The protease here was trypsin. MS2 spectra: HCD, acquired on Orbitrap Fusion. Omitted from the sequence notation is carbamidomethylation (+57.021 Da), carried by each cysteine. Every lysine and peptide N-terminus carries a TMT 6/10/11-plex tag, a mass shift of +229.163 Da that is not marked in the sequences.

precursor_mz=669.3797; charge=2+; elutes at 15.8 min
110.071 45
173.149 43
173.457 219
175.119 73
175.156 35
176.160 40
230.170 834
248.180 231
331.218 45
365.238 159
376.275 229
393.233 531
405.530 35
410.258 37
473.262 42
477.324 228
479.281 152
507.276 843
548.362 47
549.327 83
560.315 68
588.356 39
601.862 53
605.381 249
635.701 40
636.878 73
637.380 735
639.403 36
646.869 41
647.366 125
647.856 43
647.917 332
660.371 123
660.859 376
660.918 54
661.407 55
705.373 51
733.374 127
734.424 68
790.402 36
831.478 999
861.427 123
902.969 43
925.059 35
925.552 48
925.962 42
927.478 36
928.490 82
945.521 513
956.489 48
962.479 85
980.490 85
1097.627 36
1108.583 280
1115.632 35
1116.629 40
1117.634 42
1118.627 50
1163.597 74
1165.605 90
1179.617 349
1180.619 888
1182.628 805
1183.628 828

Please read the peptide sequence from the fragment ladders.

The precursor has m/z 669.3797 and charge 2+, which gives a neutral mass of 1336.745 Da.

y ladder from the C-terminus, baseline water + proton = 19.018:
y1 376.275: +357.257 = K(+229.16)
y2 477.324: +101.049 = T
y3 605.381: +128.057 = Q
y4 734.424: +129.043 = E
y5 831.478: +97.054 = P
y6 945.521: +114.043 = N
From the last y ion to the intact peptide (MH+): 392.23 = Y with the terminal +229.16

Starting from a proton (1.007), the b series reads from the N-terminus:
b1 393.233: +392.226 = Y with the terminal +229.16
b2 507.276: +114.043 = N
b4 733.374: +226.098 = possibly E + P (order not shown)
b5 861.427: +128.053 = Q
b6 962.479: +101.052 = T
What is left from the last b ion to MH+ less water: 357.26 = K(+229.16)

The matched peptide reads YNPEQTK and has a calculated mass of 1336.739 Da.

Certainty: 99%
Peak labels:
mz,ion
230.170,tag ion
365.238,a1
376.275,y1
393.233,b1
473.262,y6++
477.324,y2
479.281,a2
507.276,b2
588.356,y3-NH3
605.381,y3
660.371,precursor-H2O++
660.859,precursor-NH3++
705.373,a4
733.374,b4
734.424,y4
831.478,y5
861.427,b5
928.490,y6-NH3
945.521,y6
962.479,b6